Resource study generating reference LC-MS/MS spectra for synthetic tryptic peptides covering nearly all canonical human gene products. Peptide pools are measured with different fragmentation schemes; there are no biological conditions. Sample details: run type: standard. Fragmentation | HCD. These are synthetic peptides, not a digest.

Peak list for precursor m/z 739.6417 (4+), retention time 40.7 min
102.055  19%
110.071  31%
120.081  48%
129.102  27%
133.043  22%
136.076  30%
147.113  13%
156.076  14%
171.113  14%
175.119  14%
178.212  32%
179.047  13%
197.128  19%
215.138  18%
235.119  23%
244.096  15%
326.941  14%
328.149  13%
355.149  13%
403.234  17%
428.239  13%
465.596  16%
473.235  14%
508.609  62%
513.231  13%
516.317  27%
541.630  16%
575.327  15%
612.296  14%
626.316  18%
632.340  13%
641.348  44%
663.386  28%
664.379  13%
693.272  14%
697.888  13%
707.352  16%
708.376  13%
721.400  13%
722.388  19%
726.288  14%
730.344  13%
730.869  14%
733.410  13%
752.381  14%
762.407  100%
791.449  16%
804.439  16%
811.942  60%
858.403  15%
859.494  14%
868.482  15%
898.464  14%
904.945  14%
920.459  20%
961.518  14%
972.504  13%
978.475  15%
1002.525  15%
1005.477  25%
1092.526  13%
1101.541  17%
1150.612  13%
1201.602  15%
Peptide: PHIQVRLGEHNIEVLEGNEQFINAAK
Match confidence: 99%
Mass error: +0.5 ppm; Matched intensity: 53%; Bonds covered: 13 of 25; Precursor neutral mass: 2954.538 Da; Order not shown by the fragments: P1-H2, I3-V5, R6-N11, E16-G17, N18-E19, N23-A25
Fragment annotation:
102.055  19% Imm-E
110.071  31% Imm-H
120.081  48% Imm-F
129.102  27% y1-H2O
133.043  22% ?
136.076  30% ?
147.113  13% y1
156.076  14% ?
171.113  14% LG internal
175.119  14% ?
178.212  32% ?
179.047  13% ?
197.128  19% ?
215.138  18% ?
235.119  23% b2
244.096  15% NE internal
326.941  14% ?
328.149  13% ?
355.149  13% ?
403.234  17% y4
428.239  13% ?
465.596  16% b12+++
473.235  14% ?
508.609  62% b13+++
513.231  13% ?
516.317  27% y5
541.630  16% b14+++
575.327  15% b5
612.296  14% ?
626.316  18% ?
632.340  13% b11-H2O++
641.348  44% b11++
663.386  28% y6
664.379  13% ?
693.272  14% ?
697.888  13% b12++
707.352  16% ?
708.376  13% ?
721.400  13% ?
722.388  19% b19+++
726.288  14% ?
730.344  13% ?
730.869  14% ?
733.410  13% ?
752.381  14% ?
762.407  100% b13++
791.449  16% y7
804.439  16% ?
811.942  60% b14++
858.403  15% ?
859.494  14% b15-H2O++
868.482  15% b15++
898.464  14% ?
904.945  14% ?
920.459  20% ?
961.518  14% b17++
972.504  13% ?
978.475  15% ?
1002.525  15% ?
1005.477  25% ?
1092.526  13% ?
1101.541  17% ?
1150.612  13% b10-NH3
1201.602  15% ?